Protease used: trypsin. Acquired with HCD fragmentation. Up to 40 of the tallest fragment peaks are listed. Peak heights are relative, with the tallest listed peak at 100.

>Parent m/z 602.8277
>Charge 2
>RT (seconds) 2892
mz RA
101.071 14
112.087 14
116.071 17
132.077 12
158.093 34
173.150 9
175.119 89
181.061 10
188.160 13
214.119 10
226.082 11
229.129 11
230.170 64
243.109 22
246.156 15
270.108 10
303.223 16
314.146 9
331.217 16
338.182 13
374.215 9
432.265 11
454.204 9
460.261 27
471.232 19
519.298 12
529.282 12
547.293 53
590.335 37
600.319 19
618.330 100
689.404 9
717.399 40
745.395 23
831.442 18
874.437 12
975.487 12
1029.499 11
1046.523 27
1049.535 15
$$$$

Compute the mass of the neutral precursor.
The neutral mass is 1203.641 Da, from (m/z − 1.00728) × 2.

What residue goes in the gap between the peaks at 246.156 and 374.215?
The separation is 128.059, consistent with glutamine (Q) at residue mass 128.059.

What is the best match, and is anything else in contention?
[TMT6plex]-TESAVNQAR
Reliability: 0.99

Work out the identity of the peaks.
ion	m/z
Imm-Q	101.071
Imm-R-NH3	112.087
y1-NH3	158.093
y1	175.119
internal VN	214.119
y2-NH3	229.129
whole tag	230.170
internal NQ	243.109
y2	246.156
a1	303.223
internal NQA	314.146
b1	331.217
y3	374.215
a2	432.265
b2	460.261
y4-NH3	471.232
a3	519.298
b3-H2O	529.282
b3	547.293
a4	590.335
b4-H2O	600.319
b4	618.330
a5	689.404
b5	717.399
y7	745.395
b6	831.442
y8	874.437

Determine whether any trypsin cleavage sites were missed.
No, none.

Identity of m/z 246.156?
The peak at m/z 246.156 comes from y2, that is, the last 2 residues (AR), charge 1+.

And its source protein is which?
Multiprotein bridging factor 1, isoform E (mbf1, M9PFR6), residues 22 to 30.

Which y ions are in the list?
y1, y2, y3, y7 and y8.